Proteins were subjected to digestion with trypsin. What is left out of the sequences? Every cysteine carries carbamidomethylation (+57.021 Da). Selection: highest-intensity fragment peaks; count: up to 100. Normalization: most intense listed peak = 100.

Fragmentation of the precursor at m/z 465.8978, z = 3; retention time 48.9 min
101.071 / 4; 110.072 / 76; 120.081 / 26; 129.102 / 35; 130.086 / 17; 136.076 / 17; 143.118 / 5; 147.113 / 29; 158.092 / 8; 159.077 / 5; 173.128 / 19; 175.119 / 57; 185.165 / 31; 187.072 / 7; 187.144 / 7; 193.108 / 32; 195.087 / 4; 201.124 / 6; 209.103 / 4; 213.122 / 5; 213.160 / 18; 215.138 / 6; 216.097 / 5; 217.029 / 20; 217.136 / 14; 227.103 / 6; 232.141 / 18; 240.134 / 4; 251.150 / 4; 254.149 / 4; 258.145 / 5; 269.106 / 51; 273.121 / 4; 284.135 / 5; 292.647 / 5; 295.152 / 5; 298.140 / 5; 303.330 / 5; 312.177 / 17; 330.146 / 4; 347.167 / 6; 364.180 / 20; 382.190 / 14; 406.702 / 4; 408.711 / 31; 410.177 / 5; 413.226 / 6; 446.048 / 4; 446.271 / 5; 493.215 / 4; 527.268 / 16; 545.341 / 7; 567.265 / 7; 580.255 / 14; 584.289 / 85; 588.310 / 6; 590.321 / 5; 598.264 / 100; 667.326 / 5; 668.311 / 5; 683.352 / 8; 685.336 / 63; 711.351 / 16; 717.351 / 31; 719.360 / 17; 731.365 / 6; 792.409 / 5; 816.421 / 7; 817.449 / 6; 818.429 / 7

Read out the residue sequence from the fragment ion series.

The precursor is at m/z 465.8978, its charge is 3+, and its neutral mass is 1394.672 Da.

For the y series, read from the C-terminus and start from water plus a proton (19.018):
y1 175.119: +156.101 = R
y2 312.177: +137.058 = H
y3 413.226: +101.049 = T
y4 527.268: +114.042 = N
y5 584.289: +57.021 = G
y6 685.336: +101.047 = T
What remains between the final y ion and the whole peptide (MH+)? 710.34 = an unassigned stretch

b series read N-terminus first; origin at a proton (1.007):
b2 269.106: +268.099 = a gap that may be H + M (this step gives no order)
b3 382.190: +113.084 = L/I
b5 598.264: +216.074 = a gap that may be D + T, or E + S (this step gives no order)
b6 711.351: +113.087 = L/I

Combined: {268.099}L{216.074}LTGNTHR. These steps give only the mass of each gap. Leu and Ile weigh the same, so both are written L.

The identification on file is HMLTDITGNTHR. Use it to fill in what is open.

- HM: calculated 268.099, observed 268.099
- TD: calculated 216.075, observed 216.074
Peptide mass: 1394.672 Da (calculated).

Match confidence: almost certain
Fragment assignments: 175.119 -> y1, 312.177 -> y2, 413.226 -> y3, 527.268 -> y4, 584.289 -> y5, 292.647 -> y5 2+, 685.336 -> y6, 269.106 -> b2, 382.190 -> b3, 598.264 -> b5, 711.351 -> b6, 406.702 -> b7 2+, 158.092 -> y1-NH3, 295.152 -> y2-NH3, 567.265 -> y5-NH3, 284.135 -> y5-NH3 2+, 667.326 -> y6-H2O, 668.311 -> y6-NH3, 364.180 -> b3-H2O, 580.255 -> b5-H2O, 683.352 -> a6, 159.077 -> TG internal, 187.144 -> LT-CO internal, 215.138 -> LT internal, 216.097 -> NT internal, 273.121 -> TGN internal, 410.177 -> GNTH internal, 110.072 -> immonium H